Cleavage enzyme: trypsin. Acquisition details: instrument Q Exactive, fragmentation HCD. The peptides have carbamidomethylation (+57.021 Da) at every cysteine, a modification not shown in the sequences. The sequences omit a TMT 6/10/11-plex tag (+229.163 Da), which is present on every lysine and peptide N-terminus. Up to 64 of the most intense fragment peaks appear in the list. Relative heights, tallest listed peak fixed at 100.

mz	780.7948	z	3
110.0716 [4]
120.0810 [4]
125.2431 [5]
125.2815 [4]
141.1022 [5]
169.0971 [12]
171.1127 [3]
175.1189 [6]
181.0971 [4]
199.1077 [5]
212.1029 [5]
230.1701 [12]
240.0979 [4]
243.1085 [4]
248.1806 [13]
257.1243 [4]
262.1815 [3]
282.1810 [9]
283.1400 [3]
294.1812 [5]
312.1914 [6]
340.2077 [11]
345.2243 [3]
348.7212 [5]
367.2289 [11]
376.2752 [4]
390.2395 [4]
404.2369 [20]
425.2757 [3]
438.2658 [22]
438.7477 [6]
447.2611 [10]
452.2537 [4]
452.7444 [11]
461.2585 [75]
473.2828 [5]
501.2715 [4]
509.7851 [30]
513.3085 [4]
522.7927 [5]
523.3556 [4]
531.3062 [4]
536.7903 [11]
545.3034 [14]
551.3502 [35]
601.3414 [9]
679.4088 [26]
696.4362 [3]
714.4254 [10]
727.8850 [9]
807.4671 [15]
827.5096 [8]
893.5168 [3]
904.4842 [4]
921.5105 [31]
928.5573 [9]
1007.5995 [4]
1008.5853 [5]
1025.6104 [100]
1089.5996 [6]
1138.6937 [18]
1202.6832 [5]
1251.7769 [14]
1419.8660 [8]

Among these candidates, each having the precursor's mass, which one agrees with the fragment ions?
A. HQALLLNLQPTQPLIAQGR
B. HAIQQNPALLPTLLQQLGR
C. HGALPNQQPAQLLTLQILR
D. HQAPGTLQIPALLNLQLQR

Option B. Matched b and y ion counts: 4 for A, 25 for B, 2 for C and 2 for D.

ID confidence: 0.99
Peak annotations: 175.1189 is y1, 345.2243 is y3, 473.2828 is y4, 601.3414 is y5, 714.4254 is y6, 827.5096 is y7, 928.5573 is y8, 1025.6104 is y9, 513.3085 is y9 2+, 1138.6937 is y10, 1251.7769 is y11, 1419.8660 is y13, 367.2289 is b1, 438.2658 is b2, 551.3502 is b3, 679.4088 is b4, 340.2077 is b4 2+, 807.4671 is b5, 404.2369 is b5 2+, 921.5105 is b6, 461.2585 is b6 2+, 509.7851 is b7 2+, 1089.5996 is b8, 545.3034 is b8 2+, 1202.6832 is b9, 1007.5995 is y9-H2O, 1008.5853 is y9-NH3, 904.4842 is b6-NH3, 452.2537 is b6-H2O 2+, 452.7444 is b6-NH3 2+, 501.2715 is b7-NH3 2+, 536.7903 is b8-NH3 2+, 523.3556 is a3, 893.5168 is a6, 141.1022 is int PA-CO, 169.0971 is int PA, 171.1127 is int LG, 181.0971 is int PT-H2O, 199.1077 is int PT, 212.1029 is int NP, 243.1085 is int QN, 257.1243 is int QQ, 282.1810 is int PAL, 283.1400 is int NPA, 294.1812 is int LPT-H2O, 312.1914 is int LPT, 425.2757 is int LLPT, 110.0716 is H immonium, 230.1701 is cleaved tag